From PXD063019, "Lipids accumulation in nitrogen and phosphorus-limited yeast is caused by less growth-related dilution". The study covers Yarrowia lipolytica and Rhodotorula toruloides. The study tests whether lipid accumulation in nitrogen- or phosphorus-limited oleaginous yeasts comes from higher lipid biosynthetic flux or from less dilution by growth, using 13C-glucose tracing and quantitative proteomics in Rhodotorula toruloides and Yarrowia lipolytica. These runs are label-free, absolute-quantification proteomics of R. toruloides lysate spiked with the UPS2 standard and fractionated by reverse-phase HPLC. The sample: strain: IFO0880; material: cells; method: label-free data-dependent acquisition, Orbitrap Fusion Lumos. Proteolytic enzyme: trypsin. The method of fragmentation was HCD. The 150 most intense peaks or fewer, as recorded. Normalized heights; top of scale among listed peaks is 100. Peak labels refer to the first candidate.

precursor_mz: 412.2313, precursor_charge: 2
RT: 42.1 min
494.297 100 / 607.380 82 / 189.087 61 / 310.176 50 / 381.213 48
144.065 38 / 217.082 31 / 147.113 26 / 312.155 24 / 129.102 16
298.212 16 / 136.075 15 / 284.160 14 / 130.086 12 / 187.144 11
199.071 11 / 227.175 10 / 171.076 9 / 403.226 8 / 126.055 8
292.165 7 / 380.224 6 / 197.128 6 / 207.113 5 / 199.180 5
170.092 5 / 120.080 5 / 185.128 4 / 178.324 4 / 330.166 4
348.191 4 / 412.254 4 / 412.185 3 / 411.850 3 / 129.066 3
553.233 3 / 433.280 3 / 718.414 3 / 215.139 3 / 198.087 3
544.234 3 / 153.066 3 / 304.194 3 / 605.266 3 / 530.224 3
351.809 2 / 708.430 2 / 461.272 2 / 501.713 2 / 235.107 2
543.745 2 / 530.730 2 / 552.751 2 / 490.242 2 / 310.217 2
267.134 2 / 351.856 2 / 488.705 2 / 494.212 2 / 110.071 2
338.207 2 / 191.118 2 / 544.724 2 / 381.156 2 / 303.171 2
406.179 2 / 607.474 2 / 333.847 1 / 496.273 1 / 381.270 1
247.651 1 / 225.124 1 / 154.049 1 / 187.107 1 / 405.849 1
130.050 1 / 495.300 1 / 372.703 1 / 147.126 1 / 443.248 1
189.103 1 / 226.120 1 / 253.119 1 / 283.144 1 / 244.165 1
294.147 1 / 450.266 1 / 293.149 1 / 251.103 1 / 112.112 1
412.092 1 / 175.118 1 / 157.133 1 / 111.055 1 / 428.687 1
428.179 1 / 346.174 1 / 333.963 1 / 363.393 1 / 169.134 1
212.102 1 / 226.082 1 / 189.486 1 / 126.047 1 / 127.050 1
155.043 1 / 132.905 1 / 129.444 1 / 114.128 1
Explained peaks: 129.102 y1-H2O, 130.086 y1-NH3, 136.075 immonium Y, 147.113 y1, 157.133 int(LA-CO), 185.128 int(LA), 187.144 int(TI-CO), 189.087 a2, 197.128 int(TI-H2O), 199.071 b2-H2O, 199.180 int(IL-CO), 207.113 int(AY-CO), 215.139 int(TI), 217.082 b2, 227.175 int(IL), 235.107 int(AY), 247.651 y4^2, 292.165 y2-H2O, 293.149 y2-NH3, 298.212 int(ILA), 304.194 y5^2, 310.176 y2, 312.155 b3-H2O, 330.166 b3, 348.191 int(LAY), 381.213 y3, 403.226 precursor-H2O^2, 443.248 b4, 461.272 int(ILAY), 494.297 y4, 495.300 y4 13C, 496.273 b5-H2O, 607.380 y5, 708.430 y6
What it could be:
- DTILAYK 0.99
Mods: none
Elemental formula: C38H62N8O12
Monoisotopic mass: 822.4487 Da
Precursor mass error: -0.8 ppm
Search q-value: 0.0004